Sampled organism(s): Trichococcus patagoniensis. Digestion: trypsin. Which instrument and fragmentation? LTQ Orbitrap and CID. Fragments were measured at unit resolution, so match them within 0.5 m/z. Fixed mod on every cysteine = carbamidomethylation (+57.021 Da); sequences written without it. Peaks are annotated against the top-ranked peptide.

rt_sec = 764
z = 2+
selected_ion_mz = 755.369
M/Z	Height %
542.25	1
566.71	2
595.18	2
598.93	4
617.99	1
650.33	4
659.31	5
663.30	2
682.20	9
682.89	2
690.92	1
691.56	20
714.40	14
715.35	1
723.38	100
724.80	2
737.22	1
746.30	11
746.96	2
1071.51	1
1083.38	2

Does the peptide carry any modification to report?
Yes, it carries oxidation on M6 and oxidation on M7.

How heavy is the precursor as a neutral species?
Applying (m/z − 1.00728) × 2 yields 1508.723 Da.

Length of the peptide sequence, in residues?
12 residues in total.

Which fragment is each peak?
598.93 -> y9^2+; 682.20 -> b11^2+; 714.40 -> y5-18; 746.30 -> parent-18^2+

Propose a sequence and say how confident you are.
IAELGM[+15.9949]M[+15.9949]HRYEK (almost certain)